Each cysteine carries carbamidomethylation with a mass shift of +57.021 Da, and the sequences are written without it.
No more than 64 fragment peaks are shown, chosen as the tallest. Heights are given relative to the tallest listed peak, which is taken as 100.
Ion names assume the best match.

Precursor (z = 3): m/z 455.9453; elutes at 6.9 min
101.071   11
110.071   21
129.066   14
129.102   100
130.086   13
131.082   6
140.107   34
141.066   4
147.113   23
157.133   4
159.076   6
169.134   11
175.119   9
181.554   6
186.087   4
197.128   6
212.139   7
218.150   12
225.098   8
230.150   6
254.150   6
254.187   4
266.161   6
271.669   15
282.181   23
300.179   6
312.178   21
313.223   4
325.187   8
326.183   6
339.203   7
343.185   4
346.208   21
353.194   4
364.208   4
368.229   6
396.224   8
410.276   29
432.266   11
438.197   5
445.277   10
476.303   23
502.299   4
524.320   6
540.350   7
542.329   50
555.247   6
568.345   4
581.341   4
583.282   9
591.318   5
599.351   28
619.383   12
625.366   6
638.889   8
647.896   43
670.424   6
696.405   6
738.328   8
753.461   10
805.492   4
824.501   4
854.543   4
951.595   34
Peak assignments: 147.113 y1 +K, 218.150 y2 +A, 346.208 y4 +GA, 445.277 y5 +V, 542.329 y6 +P, 271.669 y6++, 670.424 y7 +K, 854.543 y8 +K(+56.03), 951.595 y9 +P, 476.303 y9++, 540.350 y10++ +K, 619.383 y12++ +GT, 647.896 y13++ +G, 432.266 y13+++, 129.066 b2 +AG, 186.087 b3 +G, 696.405 b7, 824.501 b8 +K, 129.102 y1-H2O, 130.086 y1-NH3, 638.889 y13-H2O++, 502.299 b10-NH3++, 101.071 a2, 131.082 internal-GT-CO, 141.066 internal-GT-H2O, 159.076 internal-GT, 169.134 internal-PV-CO, 197.128 internal-PV, 212.139 internal-TK-H2O, 230.150 internal-TK, 254.150 internal-PVG, 254.187 internal-PK(+56.03)-CO, 282.181 internal-PK(+56.03), 313.223 internal-K(+56.03)K, 325.187 internal-PVGA, 396.224 internal-PVGAA, 410.276 internal-KPK(+56.03)
What it could be:
#1 AGGTKPK(+56.03)KPVGAAK [0.90]
PTMs: propionylation on K7
Molecular formula: C61H108N18O17
Calculated monoisotopic mass: 1364.8140 Da
Mass error: +0.1 ppm
Intensity explained: 70%
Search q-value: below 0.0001
From protein: Histone H1.2 (H1-2, P16403)
Position in protein: 123-136
Organism: Homo sapiens
Residues whose order the peaks leave open: G11-A12

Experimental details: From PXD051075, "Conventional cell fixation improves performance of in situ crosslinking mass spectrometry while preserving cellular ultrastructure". The study's record names Escherichia coli and Homo sapiens. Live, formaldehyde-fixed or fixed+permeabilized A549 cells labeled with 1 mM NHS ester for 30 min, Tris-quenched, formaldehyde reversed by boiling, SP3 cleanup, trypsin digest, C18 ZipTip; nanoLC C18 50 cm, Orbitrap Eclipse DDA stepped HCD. Proteins were cut into peptides with trypsin. Instrument and fragmentation method: Orbitrap Eclipse, HCD.